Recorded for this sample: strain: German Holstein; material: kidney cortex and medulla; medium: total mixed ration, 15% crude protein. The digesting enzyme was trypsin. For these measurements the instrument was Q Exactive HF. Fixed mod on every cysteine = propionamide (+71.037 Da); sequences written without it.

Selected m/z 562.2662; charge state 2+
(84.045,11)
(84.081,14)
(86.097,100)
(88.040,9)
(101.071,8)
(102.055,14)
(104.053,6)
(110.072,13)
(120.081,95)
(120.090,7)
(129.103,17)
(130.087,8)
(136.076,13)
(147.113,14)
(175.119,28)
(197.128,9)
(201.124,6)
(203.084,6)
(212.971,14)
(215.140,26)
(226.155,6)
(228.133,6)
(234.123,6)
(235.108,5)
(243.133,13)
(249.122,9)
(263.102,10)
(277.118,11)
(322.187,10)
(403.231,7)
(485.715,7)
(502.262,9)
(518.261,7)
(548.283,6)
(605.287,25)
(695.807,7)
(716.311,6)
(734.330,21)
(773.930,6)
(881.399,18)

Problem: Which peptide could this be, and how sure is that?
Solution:
#1 ELFESDLDR (confidence 99%)

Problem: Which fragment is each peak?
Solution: immonium E-H2O 84.045, immonium L/I 86.097, immonium D 88.040, a1 102.055, immonium F 120.081, y1 175.119, a2 215.140, b2 243.133, internal-FE-CO 249.122, internal-FE 277.118, y3 403.231, y4 518.261, y5 605.287, y6 734.330, y7 881.399

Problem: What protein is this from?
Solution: Dimethylglycine dehydrogenase (DMGDH, F1MDJ6), residues 336 to 344.

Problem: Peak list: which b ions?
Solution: b2.

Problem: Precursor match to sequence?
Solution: theoretical_mz=562.2669; error=-1.3 ppm.

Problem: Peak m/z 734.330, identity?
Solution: The identity of the m/z 734.330 peak is y6: the last 6 residues (ESDLDR), charge 1+.